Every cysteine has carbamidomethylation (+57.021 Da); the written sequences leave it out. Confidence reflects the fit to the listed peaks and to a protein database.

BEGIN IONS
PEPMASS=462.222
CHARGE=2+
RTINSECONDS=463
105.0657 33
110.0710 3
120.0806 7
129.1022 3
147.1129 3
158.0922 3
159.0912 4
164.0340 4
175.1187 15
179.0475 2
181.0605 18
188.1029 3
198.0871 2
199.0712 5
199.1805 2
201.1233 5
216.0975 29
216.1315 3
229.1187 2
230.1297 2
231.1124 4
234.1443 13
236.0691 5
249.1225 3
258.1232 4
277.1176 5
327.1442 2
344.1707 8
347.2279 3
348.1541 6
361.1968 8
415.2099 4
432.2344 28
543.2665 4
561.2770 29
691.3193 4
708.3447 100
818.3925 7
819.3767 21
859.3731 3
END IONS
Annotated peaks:
mz,ion
175.1187,y1
361.1968,y2
432.2344,y3
561.2770,y4
708.3447,y5
216.0975,b2
158.0922,y1-NH3
344.1707,y2-NH3
415.2099,y3-NH3
543.2665,y4-H2O
691.3193,y5-NH3
818.3925,y6-H2O
819.3767,y6-NH3
198.0871,b2-H2O
199.0712,b2-NH3
188.1029,a2
230.1297,int. AW-CO
249.1225,int. FE-CO
258.1232,int. AW
277.1176,int. FE
348.1541,int. FEA
120.0806,imm F
159.0912,imm W
Call: SQFEAWR [firm, 99%]
Modifications: none
Chemical formula: C42H58N12O12
Calculated monoisotopic mass: 922.4297 Da
Share of listed intensity explained: 74%
Bonds covered: 5 of 6
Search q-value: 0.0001

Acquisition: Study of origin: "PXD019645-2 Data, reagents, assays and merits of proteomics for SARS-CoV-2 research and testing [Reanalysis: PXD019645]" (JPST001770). Cleavage enzyme: trypsin. Acquisition was done on Orbitrap Fusion Lumos.